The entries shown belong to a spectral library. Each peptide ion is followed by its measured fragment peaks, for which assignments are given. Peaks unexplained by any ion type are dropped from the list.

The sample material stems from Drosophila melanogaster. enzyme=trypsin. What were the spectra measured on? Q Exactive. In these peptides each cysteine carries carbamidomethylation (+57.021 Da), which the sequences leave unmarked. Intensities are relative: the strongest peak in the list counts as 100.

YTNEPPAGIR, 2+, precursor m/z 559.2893
[102.056, 2] = imm(E)
[136.076, 39] = imm(Y)
[175.120, 8] = y1+
[216.099, 9] = int(TN)
[226.083, 5] = int(NE-H2O)
[237.124, 16] = a2+
[244.094, 7] = int(NE)
[247.107, 5] = b2-H2O+
[257.162, 1] = y5++
[265.119, 8] = b2+
[266.151, 1] = int(PPA)
[305.687, 11] = y6++
[345.143, 3] = int(TNE)
[345.224, 2] = y3+
[361.153, 5] = b3-H2O+
[379.165, 4] = b3+
[490.196, 1] = b4-H2O+
[508.210, 1] = b4+
[513.316, 20] = y5+
[593.349, 3] = y6-NH3+
[610.370, 100] = y6+
[739.415, 3] = y7+
[853.454, 27] = y8+
[937.474, 2] = y9-NH3+
[954.500, 3] = y9+
Match confidence: 90%

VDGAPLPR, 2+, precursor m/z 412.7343
[112.087, 6] = imm(R-NH3)
[158.092, 5] = y1-NH3+
[175.119, 40] = y1+
[187.108, 17] = a2+
[215.101, 32] = b2+
[255.144, 24] = y2-NH3+
[272.124, 46] = b3+
[272.171, 15] = y2+
[482.308, 100] = y4+
[610.367, 81] = y6+
[725.396, 29] = y7+
Match confidence: 99%

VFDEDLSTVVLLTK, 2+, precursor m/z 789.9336
[102.055, 2] = imm(E)
[120.081, 91] = imm(F)
[129.103, 11] = y1-H2O+
[130.087, 3] = y1-NH3+
[147.113, 13] = y1+
[173.129, 3] = int(LS-CO)
[199.145, 2] = int(VV)
[201.123, 8] = int(LS)
[215.140, 3] = int(LT)
[217.081, 4] = int(DE-CO)
[219.149, 100] = a2+
[229.118, 3] = int(DL)
[230.149, 3] = y2-H2O+
[235.107, 2] = int(FD-CO)
[245.077, 11] = int(DE)
[247.144, 31] = b2+
[248.162, 18] = y2+
[263.102, 17] = int(FD)
[270.145, 2] = int(STV-H2O)
[288.154, 3] = int(STV)
[312.227, 3] = int(VVL)
[342.091, 2] = int(DED-H2O)
[358.158, 3] = int(EDL)
[360.105, 24] = int(DED)
[361.244, 18] = y3+
[362.172, 31] = b3+
[387.225, 3] = int(STVV)
[392.146, 10] = int(FDE)
[401.239, 3] = int(LSTV)
[413.276, 2] = int(TVVL)
[463.216, 2] = a4+
[473.186, 4] = int(DEDL)
[474.329, 24] = y4+
[491.216, 3] = b4+
[507.169, 10] = int(FDED)
[573.397, 16] = y5+
[606.236, 7] = b5+
[672.462, 6] = y6+
[773.516, 28] = y7+
[860.545, 83] = y8+
[973.627, 37] = y9+
[1088.654, 37] = y10+
[1217.698, 19] = y11+
[1332.730, 77] = y12+
Match confidence: 99%

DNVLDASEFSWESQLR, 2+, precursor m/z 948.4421
[120.081, 4] = imm(F)
[159.091, 2] = imm(W)
[175.119, 16] = y1+
[186.124, 2] = int(NV-CO)
[202.081, 5] = a2+
[212.067, 8] = b2-H2O+
[213.050, 8] = b2-NH3+
[213.160, 2] = int(VL)
[214.119, 2] = int(NV)
[229.118, 3] = int(LD)
[230.077, 100] = b2+
[288.202, 7] = y2+
[301.151, 13] = a3+
[328.187, 2] = int(VLD)
[329.145, 57] = b3+
[416.262, 3] = y3+
[425.205, 2] = b4-NH3+
[442.229, 6] = b4+
[503.294, 23] = y4+
[539.245, 2] = b5-H2O+
[540.229, 2] = b5-NH3+
[557.251, 3] = b5+
[628.287, 4] = b6+
[632.333, 17] = y5+
[818.417, 23] = y6+
[826.361, 2] = b8-H2O+
[905.447, 46] = y7+
[1052.515, 47] = y8+
[1181.555, 24] = y9+
[1268.585, 29] = y10+
[1339.637, 21] = y11+
[1437.625, 3] = y12-NH3+
[1454.651, 38] = y12+
[1567.730, 14] = y13+
Match confidence: 99%